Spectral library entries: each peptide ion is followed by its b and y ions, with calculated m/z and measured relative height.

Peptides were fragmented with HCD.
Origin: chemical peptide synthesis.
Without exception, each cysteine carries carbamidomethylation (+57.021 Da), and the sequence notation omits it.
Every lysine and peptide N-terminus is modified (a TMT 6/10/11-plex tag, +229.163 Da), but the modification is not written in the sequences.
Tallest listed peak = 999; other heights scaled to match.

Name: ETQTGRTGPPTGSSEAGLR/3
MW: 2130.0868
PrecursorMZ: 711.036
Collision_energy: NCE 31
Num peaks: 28
175.119 306 y1
359.213 176 b1
416.262 529 y4
451.748 329 b6^2
502.272 71 b7^2
530.783 165 b8^2
536.275 317 y11^2
579.309 71 b9^2
588.319 82 b3
632.336 35 y6
678.359 71 b11^2
721.871 47 y15^2
746.388 59 b5
750.386 71 b13^2
772.395 47 y16^2
776.390 82 y8
793.902 106 b14^2
836.424 118 y17^2
858.424 999 b15^2
877.437 71 y9
886.948 400 y18^2
893.942 153 b16^2
922.453 552 b17^2
974.490 223 y10
978.995 470 b18^2
1071.543 212 y11
1128.564 118 y12
1229.612 153 y13

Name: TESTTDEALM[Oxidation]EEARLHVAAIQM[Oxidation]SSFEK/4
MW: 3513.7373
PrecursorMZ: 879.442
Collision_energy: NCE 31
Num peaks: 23
376.276 444 y1
505.318 444 y2
652.387 444 y3
687.332 444 b16^3
720.354 222 b17^3
739.419 444 y4
744.034 777 b18^3
767.713 999 b19^3
805.407 222 b20^3
826.451 777 y5
848.093 333 b21^3
897.105 222 b22^3
905.422 111 b14^2
961.964 222 b15^2
973.486 333 y6
1030.494 333 b16^2
1064.495 222 b8
1080.028 222 b17^2
1101.545 222 y7
1115.547 222 b18^2
1151.065 333 b19^2
1207.607 444 b20^2
1271.636 111 b21^2

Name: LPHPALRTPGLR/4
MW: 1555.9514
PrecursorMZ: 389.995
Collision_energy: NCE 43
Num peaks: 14
175.119 210 y1
221.642 20 y4^2
288.203 10 y2
289.187 20 b3^2
343.254 999 b1
345.224 40 y3
350.217 10 y6^2
373.232 10 b5^2
406.759 50 y7^2
440.307 100 b2
442.277 300 y4
490.804 110 y9^2
543.325 60 y5
577.366 40 b3

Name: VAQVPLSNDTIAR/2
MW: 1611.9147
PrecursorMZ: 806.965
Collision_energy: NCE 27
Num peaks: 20
175.119 200 y1
246.156 40 y2
329.239 569 b1
359.240 30 y3
400.276 310 b2
460.288 609 y4
528.334 609 b3
575.315 30 y5
627.403 999 b4
689.358 30 y6
776.390 60 y7
837.540 90 b6
889.474 20 y8
924.572 50 b7
986.527 819 y9
1085.595 130 y10
1153.641 180 b9
1213.654 90 y11
1284.691 240 y12
1438.810 50 b12